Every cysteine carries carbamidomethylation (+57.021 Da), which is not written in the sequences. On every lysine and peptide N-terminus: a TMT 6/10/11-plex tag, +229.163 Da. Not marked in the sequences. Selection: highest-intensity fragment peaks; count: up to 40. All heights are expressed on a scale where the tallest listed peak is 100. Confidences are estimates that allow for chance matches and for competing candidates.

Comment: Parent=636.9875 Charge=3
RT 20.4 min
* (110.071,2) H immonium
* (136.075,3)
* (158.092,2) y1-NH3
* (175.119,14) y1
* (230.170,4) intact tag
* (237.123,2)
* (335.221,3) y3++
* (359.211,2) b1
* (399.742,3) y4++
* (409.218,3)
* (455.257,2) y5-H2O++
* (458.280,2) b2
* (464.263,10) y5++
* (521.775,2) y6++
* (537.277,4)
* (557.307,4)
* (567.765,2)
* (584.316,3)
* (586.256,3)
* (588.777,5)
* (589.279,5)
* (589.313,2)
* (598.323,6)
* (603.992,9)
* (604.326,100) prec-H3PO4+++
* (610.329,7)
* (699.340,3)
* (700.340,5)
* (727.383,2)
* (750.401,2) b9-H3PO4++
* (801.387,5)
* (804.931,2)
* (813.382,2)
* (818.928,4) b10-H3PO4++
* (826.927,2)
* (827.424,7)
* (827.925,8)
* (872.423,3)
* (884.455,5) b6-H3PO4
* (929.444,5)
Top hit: EVLS[Phospho]EDEEKHR
Match confidence: high
Alternative assignments: none in contention
PTMs: phosphorylation on S4; Monoisotopic mass: 1907.9396 Da; Precursor mass error: +0.6 ppm; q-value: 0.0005; Source protein: Uncharacterized protein znf982 isoform X1 (znf982, A0A8M6Z2H8); Observed mass: 1907.941 Da

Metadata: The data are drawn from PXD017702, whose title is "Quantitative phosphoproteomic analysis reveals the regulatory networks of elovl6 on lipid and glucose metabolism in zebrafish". Sample origin: Danio rerio. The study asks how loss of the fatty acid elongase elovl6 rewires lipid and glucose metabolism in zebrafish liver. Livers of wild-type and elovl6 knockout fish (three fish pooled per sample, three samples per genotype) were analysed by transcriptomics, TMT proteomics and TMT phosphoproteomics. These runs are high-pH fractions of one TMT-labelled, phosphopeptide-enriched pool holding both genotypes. Peptides were generated by digestion with trypsin. The spectra come from Q Exactive Plus, and fragmentation was by HCD.